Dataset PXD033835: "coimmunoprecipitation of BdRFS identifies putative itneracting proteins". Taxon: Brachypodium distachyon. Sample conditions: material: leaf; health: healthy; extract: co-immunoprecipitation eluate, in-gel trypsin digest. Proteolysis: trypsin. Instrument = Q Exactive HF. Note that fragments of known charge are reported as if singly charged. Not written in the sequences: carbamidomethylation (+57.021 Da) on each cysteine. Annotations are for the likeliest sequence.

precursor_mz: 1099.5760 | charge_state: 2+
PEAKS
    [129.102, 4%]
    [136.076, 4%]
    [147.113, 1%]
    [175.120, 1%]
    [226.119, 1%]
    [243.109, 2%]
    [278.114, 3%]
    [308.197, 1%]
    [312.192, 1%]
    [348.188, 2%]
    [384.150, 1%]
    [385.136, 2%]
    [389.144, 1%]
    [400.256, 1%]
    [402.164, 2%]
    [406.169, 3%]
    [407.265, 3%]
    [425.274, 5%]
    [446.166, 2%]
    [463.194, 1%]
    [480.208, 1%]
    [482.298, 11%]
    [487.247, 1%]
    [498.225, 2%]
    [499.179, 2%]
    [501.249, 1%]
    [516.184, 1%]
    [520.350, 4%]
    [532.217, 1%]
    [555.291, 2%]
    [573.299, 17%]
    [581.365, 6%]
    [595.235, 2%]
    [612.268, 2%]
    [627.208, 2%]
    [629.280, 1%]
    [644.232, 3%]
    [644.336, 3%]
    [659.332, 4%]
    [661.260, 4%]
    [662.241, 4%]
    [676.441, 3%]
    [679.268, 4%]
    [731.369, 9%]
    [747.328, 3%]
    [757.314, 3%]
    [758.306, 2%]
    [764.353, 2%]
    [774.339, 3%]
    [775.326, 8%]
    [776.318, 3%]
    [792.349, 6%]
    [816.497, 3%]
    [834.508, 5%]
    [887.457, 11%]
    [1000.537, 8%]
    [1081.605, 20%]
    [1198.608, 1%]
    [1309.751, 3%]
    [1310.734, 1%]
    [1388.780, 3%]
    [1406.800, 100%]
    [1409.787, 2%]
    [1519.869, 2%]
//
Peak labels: 147.113 -> y1 +K, 348.188 -> y4 +GSG, 573.299 -> y6 +PQ, 644.336 -> y7 +A, 731.369 -> y8 +S, 887.457 -> y10 +GV, 1000.537 -> y11 +I, 1309.751 -> y14 +PLV, 1406.800 -> y15 +P, 278.114 -> b2 +YN, 406.169 -> b3 +Q, 463.194 -> b4 +G, 679.268 -> b6 +SE, 792.349 -> b7 +I, 1198.608 -> b11, 129.102 -> y1-18, 555.291 -> y6-18, 1081.605 -> y12-18, 1388.780 -> y15-18, 389.144 -> b3-17, 446.166 -> b4-17, 532.217 -> b5-18, 661.260 -> b6-18, 662.241 -> b6-17, 774.339 -> b7-18, 775.326 -> b7-17, 764.353 -> a7, 226.119 -> int. PQ, 243.109 -> int. NQ, 308.197 -> int. IPP, 402.164 -> int. QGSE, 407.265 -> int. PPLV, 520.350 -> int. PPLVI, 136.076 -> imm Y
Potential peptides:
- YNQGSEIPPLVIGVSAPQGSGK (firm, 99%)
PTMs: none
Calculated mass: 2197.1379 Da
Share of listed intensity explained: 76%
Backbone bonds with an ion: 13 of 21
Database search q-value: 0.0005
Species: Brachypodium distachyon
Measured neutral mass: 2197.137 Da